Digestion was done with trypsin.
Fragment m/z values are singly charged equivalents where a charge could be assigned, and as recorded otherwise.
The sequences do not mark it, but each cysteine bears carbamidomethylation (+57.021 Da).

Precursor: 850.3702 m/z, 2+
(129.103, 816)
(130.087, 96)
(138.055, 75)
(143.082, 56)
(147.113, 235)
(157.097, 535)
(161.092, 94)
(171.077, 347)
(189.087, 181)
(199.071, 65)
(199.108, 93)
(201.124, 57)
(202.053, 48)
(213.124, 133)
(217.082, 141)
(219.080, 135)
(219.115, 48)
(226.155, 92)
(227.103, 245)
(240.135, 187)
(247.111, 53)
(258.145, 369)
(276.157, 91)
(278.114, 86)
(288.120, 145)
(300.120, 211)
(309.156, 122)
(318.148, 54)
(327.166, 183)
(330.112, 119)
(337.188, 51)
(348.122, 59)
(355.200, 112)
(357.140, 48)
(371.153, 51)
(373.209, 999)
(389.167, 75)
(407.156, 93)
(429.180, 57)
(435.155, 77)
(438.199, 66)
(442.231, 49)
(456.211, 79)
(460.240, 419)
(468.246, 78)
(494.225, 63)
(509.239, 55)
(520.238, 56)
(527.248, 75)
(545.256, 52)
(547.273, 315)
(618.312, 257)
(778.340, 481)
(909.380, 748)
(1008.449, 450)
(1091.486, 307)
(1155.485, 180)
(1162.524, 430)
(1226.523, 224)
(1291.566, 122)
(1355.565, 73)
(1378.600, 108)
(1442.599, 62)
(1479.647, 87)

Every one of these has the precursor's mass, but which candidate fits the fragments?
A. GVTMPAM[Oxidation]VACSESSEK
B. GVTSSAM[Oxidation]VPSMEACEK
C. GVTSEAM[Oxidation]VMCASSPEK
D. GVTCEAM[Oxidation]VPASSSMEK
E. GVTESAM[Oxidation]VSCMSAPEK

Candidate C.

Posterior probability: 0.99
Peak identities:
147.113  y1 +K
276.157  y2 +E
373.209  y3 +P
460.240  y4 +S
547.273  y5 +S
618.312  y6 +A
778.340  y7 +C
909.380  y8 +M
1008.449  y9 +V
1155.485  y10 +M[Oxidation]
1226.523  y11 +A
1355.565  y12 +E
1442.599  y13 +S
157.097  b2 +GV
258.145  b3 +T
545.256  b6 +SEA
130.087  y1-NH3
355.200  y3-H2O
442.231  y4-H2O
1091.486  y10-CH4SO
1162.524  y11-CH4SO
1291.566  y12-CH4SO
1378.600  y13-CH4SO
1479.647  y14-CH4SO
240.135  b3-H2O
327.166  b4-H2O
456.211  b5-H2O
527.248  b6-H2O
129.103  a2
161.092  int. TS-CO
171.077  int. TS-H2O
189.087  int. TS
199.071  int. SE-H2O
199.108  int. PE-CO
201.124  int. VT
217.082  int. SE
219.080  int. AM[Oxidation]
219.115  int. M[Oxidation]V-CO
227.103  int. PE
247.111  int. M[Oxidation]V
288.120  int. SEA
318.148  int. AM[Oxidation]V
330.112  int. EAM[Oxidation]-H2O
348.122  int. EAM[Oxidation]
389.167  int. TSEA
435.155  int. SEAM[Oxidation]